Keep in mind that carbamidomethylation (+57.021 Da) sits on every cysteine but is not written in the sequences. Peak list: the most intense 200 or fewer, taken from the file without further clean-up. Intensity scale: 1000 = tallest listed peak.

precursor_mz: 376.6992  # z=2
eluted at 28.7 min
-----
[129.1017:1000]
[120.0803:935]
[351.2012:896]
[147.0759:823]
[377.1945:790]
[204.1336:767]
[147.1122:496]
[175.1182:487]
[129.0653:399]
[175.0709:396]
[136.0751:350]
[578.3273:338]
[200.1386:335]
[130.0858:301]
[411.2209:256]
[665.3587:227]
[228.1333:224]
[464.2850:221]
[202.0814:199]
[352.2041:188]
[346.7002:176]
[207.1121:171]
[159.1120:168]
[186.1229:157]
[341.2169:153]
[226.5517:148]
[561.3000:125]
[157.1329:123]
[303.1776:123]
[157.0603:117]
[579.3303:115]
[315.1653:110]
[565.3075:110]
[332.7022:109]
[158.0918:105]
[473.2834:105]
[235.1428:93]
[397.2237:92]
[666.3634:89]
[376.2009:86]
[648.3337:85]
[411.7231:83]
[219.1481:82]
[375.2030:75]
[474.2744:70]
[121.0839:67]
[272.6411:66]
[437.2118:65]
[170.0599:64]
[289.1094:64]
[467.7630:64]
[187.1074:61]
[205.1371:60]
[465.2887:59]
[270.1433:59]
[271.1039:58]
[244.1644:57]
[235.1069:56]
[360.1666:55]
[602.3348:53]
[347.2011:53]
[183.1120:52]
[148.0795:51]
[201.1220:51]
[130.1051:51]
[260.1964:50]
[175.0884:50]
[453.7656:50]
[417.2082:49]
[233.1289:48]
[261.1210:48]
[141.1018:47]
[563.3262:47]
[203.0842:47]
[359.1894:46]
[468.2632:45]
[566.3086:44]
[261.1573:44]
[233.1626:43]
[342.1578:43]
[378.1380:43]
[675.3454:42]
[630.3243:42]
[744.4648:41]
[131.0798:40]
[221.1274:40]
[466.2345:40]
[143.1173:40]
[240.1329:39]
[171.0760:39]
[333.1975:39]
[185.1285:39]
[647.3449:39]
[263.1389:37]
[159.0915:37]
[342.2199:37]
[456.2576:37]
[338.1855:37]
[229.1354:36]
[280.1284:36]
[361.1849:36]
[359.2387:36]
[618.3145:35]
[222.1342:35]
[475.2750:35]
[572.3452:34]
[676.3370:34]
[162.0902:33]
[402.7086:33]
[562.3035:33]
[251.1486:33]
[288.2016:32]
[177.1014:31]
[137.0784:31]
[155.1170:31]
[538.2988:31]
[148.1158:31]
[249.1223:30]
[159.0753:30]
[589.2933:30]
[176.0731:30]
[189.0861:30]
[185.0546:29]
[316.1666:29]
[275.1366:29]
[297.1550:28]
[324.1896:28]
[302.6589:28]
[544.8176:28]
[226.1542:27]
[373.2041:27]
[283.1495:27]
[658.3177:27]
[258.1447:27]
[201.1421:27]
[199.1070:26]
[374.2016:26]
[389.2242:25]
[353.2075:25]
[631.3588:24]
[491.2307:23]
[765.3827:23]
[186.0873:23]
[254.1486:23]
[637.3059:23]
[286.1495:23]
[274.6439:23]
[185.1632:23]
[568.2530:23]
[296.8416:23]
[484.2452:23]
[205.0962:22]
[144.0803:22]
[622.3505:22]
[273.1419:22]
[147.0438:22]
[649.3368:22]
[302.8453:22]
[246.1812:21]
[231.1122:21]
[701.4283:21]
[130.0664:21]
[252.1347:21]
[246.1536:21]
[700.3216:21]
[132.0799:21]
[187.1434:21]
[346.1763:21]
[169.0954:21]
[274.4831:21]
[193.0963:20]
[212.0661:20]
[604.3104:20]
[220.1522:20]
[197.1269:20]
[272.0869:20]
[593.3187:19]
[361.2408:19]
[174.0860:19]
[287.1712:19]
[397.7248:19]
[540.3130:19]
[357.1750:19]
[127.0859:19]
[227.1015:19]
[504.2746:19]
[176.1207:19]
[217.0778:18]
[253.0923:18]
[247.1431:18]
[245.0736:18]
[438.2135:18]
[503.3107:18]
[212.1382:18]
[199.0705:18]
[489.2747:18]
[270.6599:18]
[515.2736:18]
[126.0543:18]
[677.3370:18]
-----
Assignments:
147.1122	y1
204.1336	y2
351.2012	y3
464.2850	y4
578.3273	y5
665.3587	y6
175.0709	b2
289.1094	b3
129.1017	y1-H2O
130.0858	y1-NH3
186.1229	y2-H2O
187.1074	y2-NH3
561.3000	y5-NH3
647.3449	y6-H2O
648.3337	y6-NH3
157.0603	b2-H2O
271.1039	b3-H2O
272.0869	b3-NH3
147.0759	a2
261.1210	a3
174.0860	int. SN-CO
177.1014	int. FG-CO
200.1386	int. NI-CO
202.0814	int. SN
205.0962	int. FG
228.1333	int. NI
233.1626	int. IF-CO
261.1573	int. IF
297.1550	int. SNI-H2O
315.1653	int. SNI
375.2030	int. NIF
120.0803	immonium F
121.0839	immonium F iso1
130.1051	y1-H2O iso1
148.0795	a2 iso1
148.1158	y1 iso1
176.0731	b2 iso1
201.1421	int. NI-CO iso1
203.0842	int. SN iso1
205.1371	y2 iso1
229.1354	int. NI iso1
316.1666	int. SNI iso1
352.2041	y3 iso1
353.2075	y3 iso2
465.2887	y4 iso1
562.3035	y5-NH3 iso1
579.3303	y5 iso1
649.3368	y6-NH3 iso1
666.3634	y6 iso1
Suggested sequence: SSNIFGK (confidence 0.99)
Precursor error: -3.5 ppm
Intensity explained: 53%
Bonds covered: 6 of 6
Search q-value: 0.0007
Protein's organism: Fervidobacterium pennivorans

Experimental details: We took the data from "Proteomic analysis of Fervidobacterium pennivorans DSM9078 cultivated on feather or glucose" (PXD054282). Biological source: Fervidobacterium pennivorans DSM 9078. Experimental condition: strain: DSM 9078; genome: CP003260. Protein cleavage by trypsin. The instrument used was Orbitrap Exploris 480.